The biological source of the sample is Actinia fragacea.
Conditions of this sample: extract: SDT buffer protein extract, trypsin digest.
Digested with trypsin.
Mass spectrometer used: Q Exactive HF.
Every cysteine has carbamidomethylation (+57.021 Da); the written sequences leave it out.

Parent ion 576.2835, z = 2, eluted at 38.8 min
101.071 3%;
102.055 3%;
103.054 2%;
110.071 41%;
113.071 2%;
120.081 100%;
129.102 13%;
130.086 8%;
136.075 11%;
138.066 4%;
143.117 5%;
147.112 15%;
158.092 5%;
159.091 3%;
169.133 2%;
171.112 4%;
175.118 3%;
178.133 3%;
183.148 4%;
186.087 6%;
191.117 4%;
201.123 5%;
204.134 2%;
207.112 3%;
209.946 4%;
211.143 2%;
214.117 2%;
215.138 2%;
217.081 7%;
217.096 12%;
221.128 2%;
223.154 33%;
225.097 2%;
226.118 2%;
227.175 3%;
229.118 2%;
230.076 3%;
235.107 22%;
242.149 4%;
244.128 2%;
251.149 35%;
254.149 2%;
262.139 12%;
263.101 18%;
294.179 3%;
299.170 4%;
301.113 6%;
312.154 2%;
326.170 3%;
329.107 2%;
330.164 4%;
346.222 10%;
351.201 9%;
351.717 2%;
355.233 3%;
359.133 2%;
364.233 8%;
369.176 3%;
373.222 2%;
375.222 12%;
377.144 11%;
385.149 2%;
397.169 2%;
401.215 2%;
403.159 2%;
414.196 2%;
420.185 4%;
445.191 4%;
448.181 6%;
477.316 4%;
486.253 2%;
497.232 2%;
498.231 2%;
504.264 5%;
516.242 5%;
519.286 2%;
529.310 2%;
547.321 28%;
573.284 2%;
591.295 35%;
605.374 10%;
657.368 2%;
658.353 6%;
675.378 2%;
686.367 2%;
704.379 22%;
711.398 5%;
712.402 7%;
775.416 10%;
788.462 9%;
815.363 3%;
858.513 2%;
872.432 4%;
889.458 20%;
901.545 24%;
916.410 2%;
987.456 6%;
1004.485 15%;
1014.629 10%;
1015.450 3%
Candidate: FDNAISELDK
Chance of being right: 0.99
Mods: none
Formula: C50H78N12O19
Precursor error: +1.6 ppm
Share of listed intensity explained: 50%
Backbone bonds with an ion: 9 of 9
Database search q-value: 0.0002
Labelled peaks:
102.06: immonium E
120.08: immonium F
129.10: y1-H2O
130.09: y1-NH3
147.11: y1
158.09: int NA-CO
186.09: int NA
201.12: int IS
217.08: int SE
229.12: int LD
230.08: int DN
235.11: a2
244.13: y2-H2O
262.14: y2
263.10: b2
299.17: int NAI
301.11: int DNA
312.15: int ISE-H2O
330.16: int ISE
359.13: b3-H2O
375.22: y3
377.14: b3
414.20: int DNAI
420.19: a4
445.19: int SELD
448.18: b4
486.25: y4-H2O
504.26: y4
573.28: y5-H2O
591.30: y5
686.37: y6-H2O
704.38: y6
775.42: y7
889.46: y8
1004.49: y9